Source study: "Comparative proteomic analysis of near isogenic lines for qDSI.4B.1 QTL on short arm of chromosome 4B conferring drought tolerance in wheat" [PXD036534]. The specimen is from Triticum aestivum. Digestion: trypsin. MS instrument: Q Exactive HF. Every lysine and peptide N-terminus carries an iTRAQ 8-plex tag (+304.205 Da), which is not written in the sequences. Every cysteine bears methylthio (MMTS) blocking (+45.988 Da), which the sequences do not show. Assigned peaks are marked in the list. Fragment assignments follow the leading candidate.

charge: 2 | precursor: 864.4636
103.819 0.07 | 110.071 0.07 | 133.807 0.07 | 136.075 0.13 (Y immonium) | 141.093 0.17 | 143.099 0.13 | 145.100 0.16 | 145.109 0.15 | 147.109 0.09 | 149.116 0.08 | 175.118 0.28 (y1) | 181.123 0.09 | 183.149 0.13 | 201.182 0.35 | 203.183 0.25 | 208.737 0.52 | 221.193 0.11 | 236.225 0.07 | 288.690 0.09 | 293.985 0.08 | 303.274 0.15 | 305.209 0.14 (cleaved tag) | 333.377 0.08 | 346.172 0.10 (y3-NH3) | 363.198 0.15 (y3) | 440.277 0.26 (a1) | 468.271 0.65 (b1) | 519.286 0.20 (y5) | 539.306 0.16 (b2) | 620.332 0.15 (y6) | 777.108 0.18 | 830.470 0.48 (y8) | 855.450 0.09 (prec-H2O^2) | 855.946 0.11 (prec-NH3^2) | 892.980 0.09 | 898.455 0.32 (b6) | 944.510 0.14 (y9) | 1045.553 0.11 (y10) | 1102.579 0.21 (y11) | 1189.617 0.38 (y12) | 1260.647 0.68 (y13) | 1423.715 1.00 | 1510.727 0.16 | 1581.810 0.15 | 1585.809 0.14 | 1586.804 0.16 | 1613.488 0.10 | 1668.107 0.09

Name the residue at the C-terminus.
Arginine [R].

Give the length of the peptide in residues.
It has 14 residues.

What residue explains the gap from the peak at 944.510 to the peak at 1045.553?
The residue mass of threonine (T) is 101.048, which matches the gap of 101.043.

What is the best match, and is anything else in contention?
1. YASGTNPITGVSTR (0.99)

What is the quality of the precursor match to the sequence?
Error -1.7 ppm vs. calculated m/z 864.4651.

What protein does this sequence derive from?
Thylakoid lumenal protein TL20.3, chloroplastic (CFC21_083797, A0A9R1L6T8), residues 240 to 253; number of other genes with the same peptide: 2.

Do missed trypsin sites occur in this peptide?
The peptide contains none.